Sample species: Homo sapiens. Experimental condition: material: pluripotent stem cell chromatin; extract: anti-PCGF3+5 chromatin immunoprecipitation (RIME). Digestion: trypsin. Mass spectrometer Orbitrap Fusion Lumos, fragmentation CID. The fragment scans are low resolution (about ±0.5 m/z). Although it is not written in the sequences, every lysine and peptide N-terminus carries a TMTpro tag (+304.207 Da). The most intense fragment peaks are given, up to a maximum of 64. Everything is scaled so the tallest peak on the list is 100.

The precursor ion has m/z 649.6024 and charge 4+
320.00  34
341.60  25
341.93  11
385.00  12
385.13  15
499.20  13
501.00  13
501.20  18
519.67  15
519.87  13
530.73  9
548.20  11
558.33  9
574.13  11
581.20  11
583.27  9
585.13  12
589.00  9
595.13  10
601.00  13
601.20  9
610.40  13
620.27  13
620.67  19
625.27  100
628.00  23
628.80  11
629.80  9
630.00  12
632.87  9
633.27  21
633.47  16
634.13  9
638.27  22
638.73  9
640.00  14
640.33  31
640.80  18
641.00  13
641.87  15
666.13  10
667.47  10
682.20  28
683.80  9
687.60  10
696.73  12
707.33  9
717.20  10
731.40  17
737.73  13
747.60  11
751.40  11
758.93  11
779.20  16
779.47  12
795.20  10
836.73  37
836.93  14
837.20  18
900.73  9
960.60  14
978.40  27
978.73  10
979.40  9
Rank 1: M[Oxidation]VMIQDGPQNTGADKPLR
Est. probability: 0.75
Other possibilities: MVM[Oxidation]IQDGPQNTGADKPLR [0.20]
From protein: Far upstream element-binding protein 1 (FUBP1, Q96AE4)
Species: Homo sapiens
Identified fragments (top candidate):
  385.13 y3
  779.47 y12++
  836.73 y13++